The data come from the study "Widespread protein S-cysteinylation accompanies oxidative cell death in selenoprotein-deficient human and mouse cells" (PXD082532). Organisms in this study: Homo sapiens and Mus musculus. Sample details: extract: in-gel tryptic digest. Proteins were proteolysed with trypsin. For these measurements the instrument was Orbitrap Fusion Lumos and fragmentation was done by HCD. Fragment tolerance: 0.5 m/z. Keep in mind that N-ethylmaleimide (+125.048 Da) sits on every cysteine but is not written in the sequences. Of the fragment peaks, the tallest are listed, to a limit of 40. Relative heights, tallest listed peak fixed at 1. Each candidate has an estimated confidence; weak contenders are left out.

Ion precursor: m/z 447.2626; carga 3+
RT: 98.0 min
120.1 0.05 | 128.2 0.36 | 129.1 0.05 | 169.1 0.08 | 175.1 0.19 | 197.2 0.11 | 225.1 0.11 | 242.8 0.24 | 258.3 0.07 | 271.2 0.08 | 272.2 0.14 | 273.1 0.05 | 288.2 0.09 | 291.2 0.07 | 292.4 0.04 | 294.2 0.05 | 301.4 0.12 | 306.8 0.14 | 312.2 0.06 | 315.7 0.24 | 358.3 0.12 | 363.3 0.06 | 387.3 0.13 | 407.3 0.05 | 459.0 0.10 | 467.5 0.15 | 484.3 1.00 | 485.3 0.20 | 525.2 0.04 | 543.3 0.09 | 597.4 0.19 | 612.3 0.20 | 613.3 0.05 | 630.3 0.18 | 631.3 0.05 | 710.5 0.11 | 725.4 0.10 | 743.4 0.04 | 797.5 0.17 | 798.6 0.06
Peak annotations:
ion	m/z
b3	387.3
b10²⁺	597.4
Shortlist:
- AWEQVLKPIQK, 0.75
- none of these, 0.25
Neutral mass: 1338.766 Da